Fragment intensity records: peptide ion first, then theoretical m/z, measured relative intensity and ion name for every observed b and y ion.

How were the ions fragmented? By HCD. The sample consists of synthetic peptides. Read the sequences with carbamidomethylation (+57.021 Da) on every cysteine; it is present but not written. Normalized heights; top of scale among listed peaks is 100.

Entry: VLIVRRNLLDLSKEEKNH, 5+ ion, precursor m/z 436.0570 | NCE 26
156.077 100 y1
213.160 22 b2
264.132 6 y4 2+
270.120 12 y2
322.219 6 b8 3+
328.654 12 y5 2+
328.842 12 y8 3+
392.701 15 y6 2+
398.215 9 y3
482.824 17 b8 2+
492.759 44 y8 2+
527.257 19 y4
550.273 34 y9 2+
550.674 8 b14 3+
596.880 48 b10 2+
636.386 7 b16 3+
653.422 6 b11 2+
656.300 27 y5
696.938 6 b12 2+

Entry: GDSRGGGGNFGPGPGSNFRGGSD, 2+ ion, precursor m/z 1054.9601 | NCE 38
173.056 2 b2
221.077 2 y2
416.189 8 b4
491.221 5 y5
574.260 2 y12 2+
587.253 3 b7
638.289 6 y6
644.275 3 b8
733.326 3 y15 2+
752.332 5 y7
758.318 8 b9
790.348 10 y17 2+
839.364 3 y8
887.904 3 b19 2+
896.386 3 y9
905.386 5 b10
944.925 2 b21 2+
962.407 17 b11
968.936 100 y21 2+
988.441 3 b22 2+
993.438 13 y10
1050.460 9 y11
1116.482 8 b13
1147.513 17 y12
1204.534 21 y13
1351.603 8 y14
1357.588 2 b16
1636.710 2 y18
1693.731 5 y19

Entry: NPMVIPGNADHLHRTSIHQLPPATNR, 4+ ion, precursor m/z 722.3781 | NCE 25
175.119 4 y1
212.103 9 b2
328.180 12 y6 2+
343.143 13 b3
442.212 18 b4
555.296 8 b5
626.678 3 y16 3+
655.352 24 y6
744.720 8 b20 3+
778.072 100 y21 3+
815.767 48 y22 3+
848.790 22 y23 3+
892.470 11 y24 3+
1116.576 3 b20 2+
1166.604 5 y21 2+

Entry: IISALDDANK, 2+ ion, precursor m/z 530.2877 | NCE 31
147.113 10 y1
227.175 30 b2
261.156 5 y2
314.207 3 b3
332.193 6 y3
385.245 2 b4
447.220 6 y4
473.746 1 y9 2+
562.247 7 y5
675.331 11 y6
746.368 9 y7
833.400 100 y8
946.484 10 y9